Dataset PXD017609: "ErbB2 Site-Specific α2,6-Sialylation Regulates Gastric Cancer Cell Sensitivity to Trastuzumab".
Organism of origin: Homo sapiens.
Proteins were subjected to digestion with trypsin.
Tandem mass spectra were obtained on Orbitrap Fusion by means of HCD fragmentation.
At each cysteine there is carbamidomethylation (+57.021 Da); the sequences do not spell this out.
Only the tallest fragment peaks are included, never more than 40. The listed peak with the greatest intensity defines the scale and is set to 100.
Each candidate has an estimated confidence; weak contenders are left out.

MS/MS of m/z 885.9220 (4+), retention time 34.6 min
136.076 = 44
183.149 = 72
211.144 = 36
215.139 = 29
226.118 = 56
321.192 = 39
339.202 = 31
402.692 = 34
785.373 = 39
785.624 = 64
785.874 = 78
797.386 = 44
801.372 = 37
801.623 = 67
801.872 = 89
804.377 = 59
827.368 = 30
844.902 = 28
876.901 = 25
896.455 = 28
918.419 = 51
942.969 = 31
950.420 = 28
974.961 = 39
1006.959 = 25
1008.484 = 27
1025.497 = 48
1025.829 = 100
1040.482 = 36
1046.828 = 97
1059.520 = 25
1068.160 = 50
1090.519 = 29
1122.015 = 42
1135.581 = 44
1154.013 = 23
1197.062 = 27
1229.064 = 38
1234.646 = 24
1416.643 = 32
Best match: LPQPPICTIDVYMIM[+15.9949]VKCWM[+15.9949]IDSECRPR
Confidence in the match: 90%
Competing matches: n/a
PTMs: oxidation on M15 and oxidation on M20
Theoretical neutral mass: 3539.6566 Da
Mass error: +0.7 ppm
Cleavages seen: 9 of 27
Residues whose order the peaks leave open: L1-P2, P4-D10, Y12-M13, K17-D22, S23-R28
Fragment matches: 801.872 y25++++ 13C2 | 183.149 a2 | 801.623 y25++++ 13C | 804.377 y6 | 918.419 y14-CH4SO++ | 1068.160 y25+++ | 1135.581 b10 | 136.076 imm. Y | 1122.015 y17-CH4SO++ | 974.961 y15-CH4SO++ | 321.192 b3-H2O | 801.372 y25++++ | 211.144 b2 | 402.692 y6++ | 339.202 b3 | 827.368 y12++ | 950.420 y14++ | 844.902 y13-CH4SO++ | 876.901 y13++ | 1006.959 y15++ | 1234.646 b11 | 1154.013 y17++